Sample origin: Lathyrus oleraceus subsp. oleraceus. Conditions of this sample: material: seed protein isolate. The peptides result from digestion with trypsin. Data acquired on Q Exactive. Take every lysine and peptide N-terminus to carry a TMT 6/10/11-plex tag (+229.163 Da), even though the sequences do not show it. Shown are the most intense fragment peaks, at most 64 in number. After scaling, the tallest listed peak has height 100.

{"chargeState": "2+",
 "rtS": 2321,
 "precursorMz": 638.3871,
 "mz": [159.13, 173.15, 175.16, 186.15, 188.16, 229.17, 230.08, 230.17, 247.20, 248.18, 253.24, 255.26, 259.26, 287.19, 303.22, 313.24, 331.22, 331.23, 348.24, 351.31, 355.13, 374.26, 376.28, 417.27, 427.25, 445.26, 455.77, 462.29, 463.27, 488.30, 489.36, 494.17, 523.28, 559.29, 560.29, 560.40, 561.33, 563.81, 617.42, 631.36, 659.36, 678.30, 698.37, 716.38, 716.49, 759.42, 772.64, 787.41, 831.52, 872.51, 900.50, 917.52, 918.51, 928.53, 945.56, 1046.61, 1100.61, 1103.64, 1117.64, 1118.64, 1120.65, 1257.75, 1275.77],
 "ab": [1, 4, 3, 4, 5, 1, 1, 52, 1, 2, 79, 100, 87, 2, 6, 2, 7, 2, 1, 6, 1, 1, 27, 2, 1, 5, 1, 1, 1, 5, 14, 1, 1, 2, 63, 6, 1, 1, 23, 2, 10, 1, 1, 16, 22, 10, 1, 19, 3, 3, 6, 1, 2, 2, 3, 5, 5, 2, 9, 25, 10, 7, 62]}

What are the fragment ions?
376.28 -> y1; 489.36 -> y2; 560.40 -> y3; 617.42 -> y4; 716.49 -> y5; 831.52 -> y6; 945.56 -> y7; 331.22 -> b1; 445.26 -> b2; 560.29 -> b3; 659.36 -> b4; 716.38 -> b5; 787.41 -> b6; 900.50 -> b7; 928.53 -> y7-NH3; 427.25 -> b2-H2O; 698.37 -> b5-H2O; 303.22 -> a1; 417.27 -> a2; 631.36 -> a4; 759.42 -> a6; 872.51 -> a7; 1275.77 -> parent; 230.17 -> whole tag

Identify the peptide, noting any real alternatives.
* TNDVGALK (very strong, 99%)